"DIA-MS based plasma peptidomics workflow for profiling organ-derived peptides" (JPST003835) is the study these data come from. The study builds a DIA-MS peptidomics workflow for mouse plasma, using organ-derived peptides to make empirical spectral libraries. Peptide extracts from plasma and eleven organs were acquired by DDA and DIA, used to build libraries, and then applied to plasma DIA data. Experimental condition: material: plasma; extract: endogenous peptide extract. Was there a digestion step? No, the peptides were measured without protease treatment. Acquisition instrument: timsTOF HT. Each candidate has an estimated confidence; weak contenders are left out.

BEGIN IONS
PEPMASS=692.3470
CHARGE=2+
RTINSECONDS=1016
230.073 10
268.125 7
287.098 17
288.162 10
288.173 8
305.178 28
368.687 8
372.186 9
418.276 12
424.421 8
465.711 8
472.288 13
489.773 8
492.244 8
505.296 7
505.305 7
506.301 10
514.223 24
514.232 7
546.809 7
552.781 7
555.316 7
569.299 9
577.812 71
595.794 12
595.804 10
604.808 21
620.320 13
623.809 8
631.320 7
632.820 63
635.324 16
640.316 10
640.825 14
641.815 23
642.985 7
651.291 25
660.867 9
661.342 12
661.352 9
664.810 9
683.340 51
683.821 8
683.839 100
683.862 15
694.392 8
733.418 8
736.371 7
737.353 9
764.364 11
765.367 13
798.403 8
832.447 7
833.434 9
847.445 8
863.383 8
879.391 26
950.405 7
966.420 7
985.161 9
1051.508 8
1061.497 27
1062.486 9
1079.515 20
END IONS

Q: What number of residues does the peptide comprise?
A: 13 residues.

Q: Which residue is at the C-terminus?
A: Threonine, symbol T.

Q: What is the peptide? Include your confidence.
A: NDGLNHLDSLKGT (99%)

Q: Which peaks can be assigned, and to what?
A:
| m/z | ion |
|---|---|
| 230.073 | b2 |
| 287.098 | b3 |
| 305.178 | y3 |
| 505.296 | y5 |
| 514.223 | b5 |
| 569.299 | y11-NH3²⁺ |
| 577.812 | y11²⁺ |
| 595.794 | b11-NH3²⁺ |
| 620.320 | y6 |
| 623.809 | b12-H2O²⁺ |
| 632.820 | b12²⁺ |
| 635.324 | y12²⁺ |
| 651.291 | b6 |
| 683.340 | precursor-H2O²⁺ |
| 683.839 | precursor-NH3²⁺ |
| 733.418 | y7 |
| 736.371 | a7 |
| 764.364 | b7 |
| 879.391 | b8 |
| 966.420 | b9 |
| 1051.508 | a10 |
| 1061.497 | b10-H2O |
| 1062.486 | b10-NH3 |
| 1079.515 | b10 |

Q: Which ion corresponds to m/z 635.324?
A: Peak at m/z 635.324, assigned y12²⁺: the last 12 residues (DGLNHLDSLKGT), charge 2+.

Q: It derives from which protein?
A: Hemoglobin subunit beta-1 (Hbb-b1, P02088), residues 73 to 85 (shared; other genes: 2).

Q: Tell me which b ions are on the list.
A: b2, b3, b5, b6, b7, b8, b9, b10 and b12.

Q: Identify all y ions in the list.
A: y3, y5, y6, y7, y11 and y12.